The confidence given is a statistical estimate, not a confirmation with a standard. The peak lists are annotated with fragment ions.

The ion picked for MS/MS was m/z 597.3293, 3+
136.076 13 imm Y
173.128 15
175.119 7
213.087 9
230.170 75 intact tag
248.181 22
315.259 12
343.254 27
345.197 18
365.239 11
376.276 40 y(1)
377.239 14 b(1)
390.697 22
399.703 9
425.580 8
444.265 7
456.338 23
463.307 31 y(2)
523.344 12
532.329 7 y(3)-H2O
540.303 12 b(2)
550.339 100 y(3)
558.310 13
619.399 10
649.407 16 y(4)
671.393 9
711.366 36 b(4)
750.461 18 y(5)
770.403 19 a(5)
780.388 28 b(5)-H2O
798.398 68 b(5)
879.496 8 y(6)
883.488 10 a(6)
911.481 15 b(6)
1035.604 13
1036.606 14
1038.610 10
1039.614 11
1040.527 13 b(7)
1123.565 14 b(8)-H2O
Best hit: [TMT6plex]-FYGNSLETVSSK[TMT6plex]
Confidence in the match: very high, 99%
Other possibilities: none in contention
PTMs: a TMT 6/10/11-plex tag on the N-terminus and a TMT 6/10/11-plex tag on K12
Molecular formula: C75[13C]8H130N16[15N]2O25
Error: -0.2 ppm
Matched intensity: 66%
Cleavages seen: 10 of 11
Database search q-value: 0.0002
Organism: Homo sapiens
Neutral mass: 1788.966 Da

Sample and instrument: This one is from Homo sapiens. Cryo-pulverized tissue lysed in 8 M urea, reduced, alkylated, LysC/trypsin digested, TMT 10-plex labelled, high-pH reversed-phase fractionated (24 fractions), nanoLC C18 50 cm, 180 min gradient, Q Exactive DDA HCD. Sample details: material: lung tissue; clinical group: never-smoker lung adenocarcinoma without EGFR or ALK alteration; extract: tryptic peptides, high-pH reversed-phase fraction, global proteome; fraction: 10. For digestion, trypsin was used. Note that the data were acquired on Q Exactive with HCD fragmentation.